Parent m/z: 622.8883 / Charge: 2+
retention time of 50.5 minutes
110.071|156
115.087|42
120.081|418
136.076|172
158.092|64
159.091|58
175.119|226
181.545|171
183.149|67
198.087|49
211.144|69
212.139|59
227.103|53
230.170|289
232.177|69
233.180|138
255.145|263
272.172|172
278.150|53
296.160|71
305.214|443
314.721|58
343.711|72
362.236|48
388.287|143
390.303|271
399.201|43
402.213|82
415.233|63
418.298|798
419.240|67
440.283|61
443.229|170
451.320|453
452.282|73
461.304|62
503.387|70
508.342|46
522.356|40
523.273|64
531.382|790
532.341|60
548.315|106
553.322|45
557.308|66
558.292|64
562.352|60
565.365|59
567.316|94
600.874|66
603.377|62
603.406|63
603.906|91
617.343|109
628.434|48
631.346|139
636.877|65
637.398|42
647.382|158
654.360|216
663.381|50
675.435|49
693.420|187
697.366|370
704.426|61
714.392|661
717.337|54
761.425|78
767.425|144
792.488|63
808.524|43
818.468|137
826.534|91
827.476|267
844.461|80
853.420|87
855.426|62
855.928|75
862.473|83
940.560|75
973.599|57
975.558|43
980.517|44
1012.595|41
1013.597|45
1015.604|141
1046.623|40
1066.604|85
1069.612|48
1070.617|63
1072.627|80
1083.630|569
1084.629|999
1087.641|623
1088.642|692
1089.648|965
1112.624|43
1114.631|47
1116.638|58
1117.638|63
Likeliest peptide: [TMTpro]-LLPPTFPR
P(correct): 99%
Alternative assignments: -
Modified residues: a TMTpro tag on the N-terminus
Formula: C54[13C]7H98N12[15N]2O13
Monoisotopic mass: 1243.7613 Da
Share of listed intensity explained: 36%
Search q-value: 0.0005
From protein: N-alpha-acetyltransferase 35, NatC auxiliary subunit (Naa35, Q6PHQ8)
Protein positions: 308-315
Protein's organism: Mus musculus
Peak identities:
* 120.081 = imm. F
* 158.092 = y1-NH3
* 175.119 = y1
* 255.145 = y2-NH3
* 272.172 = y2
* 278.150 = int(PPT-H2O)
* 296.160 = int(PPT)
* 305.214 = cleaved tag
* 390.303 = a1
* 402.213 = y3-NH3
* 418.298 = b1
* 419.240 = y3
* 443.229 = int(PPTF)
* 503.387 = a2
* 531.382 = b2
* 617.343 = y5
* 628.434 = b3
* 697.366 = y6-NH3
* 714.392 = y6
* 808.524 = b5-H2O
* 826.534 = b5
* 827.476 = y7
* 973.599 = b6

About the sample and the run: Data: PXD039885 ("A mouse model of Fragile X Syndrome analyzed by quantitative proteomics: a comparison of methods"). Sample source (organism): Mus musculus. Sample conditions: material: cerebellum; tmt mix: wild type and Fmr1 knockout. Digested with trypsin. The instrument was Orbitrap Eclipse, and the fragmentation method was HCD.